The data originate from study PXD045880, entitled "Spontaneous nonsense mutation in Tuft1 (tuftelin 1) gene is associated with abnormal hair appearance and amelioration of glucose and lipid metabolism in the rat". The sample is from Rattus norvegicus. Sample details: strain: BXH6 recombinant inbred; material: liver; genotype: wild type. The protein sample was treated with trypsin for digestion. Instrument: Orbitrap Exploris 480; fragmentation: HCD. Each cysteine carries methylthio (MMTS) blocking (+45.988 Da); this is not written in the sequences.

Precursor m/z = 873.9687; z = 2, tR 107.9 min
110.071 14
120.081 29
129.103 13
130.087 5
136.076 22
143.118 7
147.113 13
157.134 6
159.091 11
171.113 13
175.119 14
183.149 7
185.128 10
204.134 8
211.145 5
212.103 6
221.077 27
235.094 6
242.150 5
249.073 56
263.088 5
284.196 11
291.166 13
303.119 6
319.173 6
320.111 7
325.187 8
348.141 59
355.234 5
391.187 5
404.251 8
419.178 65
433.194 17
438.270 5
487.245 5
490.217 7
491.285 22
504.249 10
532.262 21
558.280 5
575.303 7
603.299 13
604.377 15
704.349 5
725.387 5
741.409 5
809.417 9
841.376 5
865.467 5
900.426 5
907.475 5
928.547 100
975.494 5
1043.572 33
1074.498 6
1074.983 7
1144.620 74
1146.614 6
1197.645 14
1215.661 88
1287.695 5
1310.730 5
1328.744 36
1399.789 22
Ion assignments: y1 = 147.113 | y2 = 204.134 | y3 = 291.166 | y4 = 404.251 | y5 = 491.285 | y9 = 928.547 | y10 = 1043.572 | y11 = 1144.620 | y12 = 1215.661 | y13 = 1328.744 | y14 = 1399.789 | b2 = 249.073 | b3 = 348.141 | b4 = 419.178 | b5 = 532.262 | b6 = 603.299 | b7 = 704.349 | y1-H2O = 129.103 | y1-NH3 = 130.087 | y12-H2O = 1197.645 | y13-H2O = 1310.730 | y15-NH3²⁺ = 741.409 | a2 = 221.077 | a4 = 391.187 | a6 = 575.303 | int. VA-CO = 143.118 | int. AL-CO = 157.134 | int. VA = 171.113 | int. AL = 185.128 | int. PN = 212.103 | int. VAL = 284.196 | int. PNI = 325.187 | int. VALA = 355.234 | int. PNIL = 438.270
Ranked matches:
1. CVVALATDPNILSLSGK, probability 90%
Modifications: only the fixed ones
Elemental formula: C75H131N19O24S2
Calculated monoisotopic mass: 1745.9056 Da
Matched intensity: 75%
Cleavages seen: 12 of 16
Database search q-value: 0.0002
Source protein: Dehydrogenase/reductase SDR family member 1 (Dhrs1, F7F1T8)
Location: 235-251
Species: Rattus norvegicus